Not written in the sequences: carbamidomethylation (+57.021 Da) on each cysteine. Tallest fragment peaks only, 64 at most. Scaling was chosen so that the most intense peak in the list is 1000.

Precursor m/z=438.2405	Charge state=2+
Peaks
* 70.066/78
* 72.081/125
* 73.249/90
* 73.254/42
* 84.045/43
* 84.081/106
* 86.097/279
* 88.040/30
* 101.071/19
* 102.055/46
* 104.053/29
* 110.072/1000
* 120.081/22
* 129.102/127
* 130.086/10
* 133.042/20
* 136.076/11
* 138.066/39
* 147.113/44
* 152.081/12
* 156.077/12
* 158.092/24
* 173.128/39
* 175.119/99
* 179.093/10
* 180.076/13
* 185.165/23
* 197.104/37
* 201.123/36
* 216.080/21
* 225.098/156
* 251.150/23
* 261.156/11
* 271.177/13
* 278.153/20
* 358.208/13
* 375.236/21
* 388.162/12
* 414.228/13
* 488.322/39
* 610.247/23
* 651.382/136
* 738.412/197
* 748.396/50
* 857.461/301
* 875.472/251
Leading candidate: HSYISLR - confident, 98%
Precursor mass error: +0.4 ppm; Bond coverage: 5 of 6; From protein: F5/8 type C domain-containing protein (NEMVEDRAFT_v1g129973, A7SSH2); Location: 32-38; Taxon: Nematostella vectensis; Observed mass: 874.466 Da; Order not fixed by the main ion series: S5-L6
Annotated peaks:
86.097,immonium L/I
110.072,immonium H
136.076,immonium Y
158.092,y1-NH3
173.128,int IS-CO
175.119,y1
197.104,a2
201.123,int IS
225.098,b2
271.177,y2-NH3
358.208,y3-NH3
375.236,y3
388.162,b3
488.322,y4
651.382,y5
738.412,y6
875.472,precursor

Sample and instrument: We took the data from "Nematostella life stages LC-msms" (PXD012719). Species of origin: Nematostella vectensis. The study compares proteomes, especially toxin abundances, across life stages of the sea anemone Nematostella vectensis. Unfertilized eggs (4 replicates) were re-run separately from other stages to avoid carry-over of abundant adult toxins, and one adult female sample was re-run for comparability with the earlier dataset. For digestion, trypsin was used. Analysis was carried out on Q Exactive. Fragments with a clear isotope pattern were recalculated as singly charged ions.